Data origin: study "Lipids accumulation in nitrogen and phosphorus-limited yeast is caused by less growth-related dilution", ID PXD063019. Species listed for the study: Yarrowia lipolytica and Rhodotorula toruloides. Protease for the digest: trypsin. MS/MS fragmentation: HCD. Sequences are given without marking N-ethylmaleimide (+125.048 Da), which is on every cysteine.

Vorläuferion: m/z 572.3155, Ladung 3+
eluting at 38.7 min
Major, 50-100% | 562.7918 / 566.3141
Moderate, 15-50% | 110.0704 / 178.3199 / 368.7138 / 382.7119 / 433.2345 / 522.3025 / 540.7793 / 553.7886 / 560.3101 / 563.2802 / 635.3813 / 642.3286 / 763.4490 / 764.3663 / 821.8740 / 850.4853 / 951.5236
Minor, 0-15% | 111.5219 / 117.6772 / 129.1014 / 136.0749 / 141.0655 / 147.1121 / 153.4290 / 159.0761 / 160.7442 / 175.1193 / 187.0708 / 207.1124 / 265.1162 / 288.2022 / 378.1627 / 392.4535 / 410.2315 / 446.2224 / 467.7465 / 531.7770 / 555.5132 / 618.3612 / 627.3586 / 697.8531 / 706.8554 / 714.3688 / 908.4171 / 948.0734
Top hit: LRVSGGGHTSQLYALR (0.99)
Chemical formula: C74H123N25O22
Precursor error: -1.6 ppm
Intensity explained: 49%
Cleavages seen: 8 of 15
Neutral mass: 1713.925 Da
Interpreted peaks:
- 566.3141: parent-H2O^3
- 850.4853: y7
- 433.2345: b9^2
- 382.7119: b8^2
- 110.0704: imm. H
- 951.5236: y8
- 763.4490: y6
- 635.3813: y5
- 522.3025: y4
- 540.7793: b11^2
- 714.3688: b14^2
- 627.3586: b7
- 531.7770: b11-H2O^2
- 467.7465: b10-H2O^2
- 288.2022: y2
- 136.0749: imm. Y
- 175.1193: y1
- 618.3612: y5-NH3